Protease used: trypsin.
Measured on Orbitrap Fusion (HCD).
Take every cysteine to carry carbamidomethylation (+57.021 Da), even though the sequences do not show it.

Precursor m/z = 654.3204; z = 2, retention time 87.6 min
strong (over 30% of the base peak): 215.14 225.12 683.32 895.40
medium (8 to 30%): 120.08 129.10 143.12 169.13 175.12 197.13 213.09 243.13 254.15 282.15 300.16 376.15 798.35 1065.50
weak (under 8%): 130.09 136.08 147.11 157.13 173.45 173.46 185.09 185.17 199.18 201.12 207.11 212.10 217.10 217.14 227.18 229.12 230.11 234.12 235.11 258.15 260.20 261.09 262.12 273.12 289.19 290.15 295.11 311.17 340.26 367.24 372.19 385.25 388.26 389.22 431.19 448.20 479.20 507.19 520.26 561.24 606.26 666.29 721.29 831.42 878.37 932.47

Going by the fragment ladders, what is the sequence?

In neutral form, the 2+ precursor at m/z 654.3204 has a mass of 1306.626 Da.

y series (read from the C-terminus; start 19.018, water plus a proton):
y1 175.12: +156.10 = R
y2 290.15: +115.03 = D
y3 389.22: +99.07 = V
y4 520.26: +131.04 = M
y5 683.32: +163.06 = Y
y6 798.35: +115.03 = D
y7 895.40: +97.05 = P
y9 1065.50: +170.10 = possibly A + V, or G + L/I
Going from the last y ion to the whole peptide (MH+): 242.13 = possibly E + L/I, or K + N

b series from the N-terminal end, starting value H+ (1.007):
b2 243.13: +242.12 = possibly E + L/I, or K + N
b3 300.16: +57.03 = G

Between the cleavages of b 300.16 and y 895.40, by the precursor mass: 113.08 = L/I

So far the sequence reads {242.12}GLPDYMVDR, with masses in place of the unread parts. Leu and Ile weigh the same, so both are written L.

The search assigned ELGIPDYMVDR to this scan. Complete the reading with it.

242.12 Da is EL, whose residues add up to 242.127.
The whole peptide comes to 1306.623 Da, against 1306.626 measured.

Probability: 99%
Fragment assignments: 895.40 = y7, 225.12 = b2-H2O, 683.32 = y5, 215.14 = a2, 175.12 = y1, 300.16 = b3, 376.15 = int PDY, 1065.50 = y9, 243.13 = b2, 213.09 = int PD, 798.35 = y6, 282.15 = b3-H2O, 507.19 = int PDYM, 136.08 = Y immonium, 185.09 = int PD-CO, 448.20 = y7^2, 878.37 = y7-NH3, 520.26 = y4, 389.22 = y3, 295.11 = int YM, 606.26 = int PDYMV, 273.12 = y2-NH3, 290.15 = y2, 372.19 = y3-NH3, 721.29 = int PDYMVD, 666.29 = y5-NH3